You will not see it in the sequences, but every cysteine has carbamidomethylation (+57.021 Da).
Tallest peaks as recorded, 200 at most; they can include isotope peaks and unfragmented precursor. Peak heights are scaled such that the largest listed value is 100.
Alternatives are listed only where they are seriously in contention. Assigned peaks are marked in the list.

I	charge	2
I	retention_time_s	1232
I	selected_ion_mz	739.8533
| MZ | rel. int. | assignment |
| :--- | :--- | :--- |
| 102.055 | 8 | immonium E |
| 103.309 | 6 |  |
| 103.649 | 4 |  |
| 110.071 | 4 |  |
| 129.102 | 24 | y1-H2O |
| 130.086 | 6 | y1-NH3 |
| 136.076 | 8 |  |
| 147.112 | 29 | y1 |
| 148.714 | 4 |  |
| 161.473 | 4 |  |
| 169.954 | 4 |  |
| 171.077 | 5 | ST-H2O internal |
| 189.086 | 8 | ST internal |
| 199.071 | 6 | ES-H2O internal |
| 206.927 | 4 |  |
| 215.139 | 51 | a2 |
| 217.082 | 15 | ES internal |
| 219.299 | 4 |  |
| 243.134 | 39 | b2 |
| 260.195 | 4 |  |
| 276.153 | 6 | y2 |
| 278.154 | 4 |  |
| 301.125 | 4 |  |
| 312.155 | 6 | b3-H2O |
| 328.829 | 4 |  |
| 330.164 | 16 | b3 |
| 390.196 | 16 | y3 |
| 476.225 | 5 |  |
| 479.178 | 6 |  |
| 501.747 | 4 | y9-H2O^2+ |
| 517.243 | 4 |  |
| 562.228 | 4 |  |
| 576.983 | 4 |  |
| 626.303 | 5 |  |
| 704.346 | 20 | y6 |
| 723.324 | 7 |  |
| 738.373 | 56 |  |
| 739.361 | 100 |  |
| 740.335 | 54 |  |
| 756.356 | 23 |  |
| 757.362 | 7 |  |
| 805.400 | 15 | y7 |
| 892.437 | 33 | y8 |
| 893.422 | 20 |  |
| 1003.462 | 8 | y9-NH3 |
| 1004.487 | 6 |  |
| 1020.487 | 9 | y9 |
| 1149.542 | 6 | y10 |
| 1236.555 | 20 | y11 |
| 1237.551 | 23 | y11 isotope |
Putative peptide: LESEQSTSNLNEK (high, 99%)
Intensity explained: 51%
From protein: Double-strand-break repair protein rad21 homolog (RAD21, O60216)
Residues: 193-205
Organism: Homo sapiens
Measured neutral mass: 1477.692 Da
Residues the ladder does not order: L1-E2, S8-L10

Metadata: The biological material was derived from Homo sapiens. Fragmentation was done with HCD.